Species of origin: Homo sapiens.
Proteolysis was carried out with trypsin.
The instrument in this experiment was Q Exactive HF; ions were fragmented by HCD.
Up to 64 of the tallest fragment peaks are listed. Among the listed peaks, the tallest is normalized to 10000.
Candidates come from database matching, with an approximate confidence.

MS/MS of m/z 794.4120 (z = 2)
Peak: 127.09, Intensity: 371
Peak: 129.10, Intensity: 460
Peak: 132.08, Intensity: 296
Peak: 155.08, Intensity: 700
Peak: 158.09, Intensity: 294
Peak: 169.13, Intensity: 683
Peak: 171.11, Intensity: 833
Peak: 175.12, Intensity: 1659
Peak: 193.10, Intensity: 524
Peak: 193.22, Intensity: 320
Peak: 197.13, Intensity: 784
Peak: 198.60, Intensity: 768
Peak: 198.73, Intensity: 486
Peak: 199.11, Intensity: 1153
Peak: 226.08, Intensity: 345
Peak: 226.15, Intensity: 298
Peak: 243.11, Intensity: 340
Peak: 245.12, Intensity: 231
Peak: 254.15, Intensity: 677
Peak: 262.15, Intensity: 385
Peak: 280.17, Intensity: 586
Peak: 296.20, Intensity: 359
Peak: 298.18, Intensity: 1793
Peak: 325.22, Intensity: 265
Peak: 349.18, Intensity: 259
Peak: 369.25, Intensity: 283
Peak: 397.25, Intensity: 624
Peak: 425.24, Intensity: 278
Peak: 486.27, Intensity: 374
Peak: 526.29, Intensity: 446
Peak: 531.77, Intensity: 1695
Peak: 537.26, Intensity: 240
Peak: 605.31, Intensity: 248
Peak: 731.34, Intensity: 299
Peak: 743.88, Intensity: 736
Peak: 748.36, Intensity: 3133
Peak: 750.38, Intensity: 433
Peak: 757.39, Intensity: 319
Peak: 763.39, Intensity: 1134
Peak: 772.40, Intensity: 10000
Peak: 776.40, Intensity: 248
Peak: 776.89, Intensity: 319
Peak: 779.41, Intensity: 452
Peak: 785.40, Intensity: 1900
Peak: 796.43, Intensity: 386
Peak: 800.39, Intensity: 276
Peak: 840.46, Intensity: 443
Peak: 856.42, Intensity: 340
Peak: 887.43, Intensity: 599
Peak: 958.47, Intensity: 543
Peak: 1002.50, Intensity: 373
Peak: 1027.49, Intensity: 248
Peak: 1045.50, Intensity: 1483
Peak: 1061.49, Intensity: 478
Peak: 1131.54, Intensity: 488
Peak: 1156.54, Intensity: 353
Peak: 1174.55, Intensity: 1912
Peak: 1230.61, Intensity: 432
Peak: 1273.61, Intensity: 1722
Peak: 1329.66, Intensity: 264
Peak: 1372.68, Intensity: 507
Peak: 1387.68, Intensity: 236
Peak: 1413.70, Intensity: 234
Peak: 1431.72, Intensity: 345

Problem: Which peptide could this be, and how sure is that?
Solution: TPVVESARPNSTSSR
Estimated probability: 0.99

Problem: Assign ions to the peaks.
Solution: y1 (175.12); y2 (262.15); y3 (349.18); y5 (537.26); y7 (748.36); y10²⁺ (531.77); y14²⁺ (743.88); b2 (199.11); b3 (298.18); b4 (397.25); b5 (526.29); b8 (840.46); b14 (1413.70); y1-NH3 (158.09); y2-NH3 (245.12); y7-NH3 (731.34); y8-NH3 (887.43); y9-NH3 (958.47); y10-NH3 (1045.50); y11-NH3 (1174.55); y12-NH3 (1273.61); y13-NH3 (1372.68); b3-H2O (280.17); a2 (171.11); a4 (369.25); prec-H2O²⁺ (785.40); int. PV-CO (169.13); int. PV (197.13); int. PVV (296.20); int. PVVE (425.24)

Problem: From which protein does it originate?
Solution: Autism susceptibility gene 2 protein (AUTS2, Q8WXX7), residues 946 to 960.

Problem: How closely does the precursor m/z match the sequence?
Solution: The m/z should be 794.4079 in theory, so the error is +5.2 ppm.

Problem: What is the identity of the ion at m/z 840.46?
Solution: m/z 840.46 represents b8, namely the first 8 residues (TPVVESAR), charge 1+.

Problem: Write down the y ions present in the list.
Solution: y1, y2, y3, y5, y7, y10 and y14.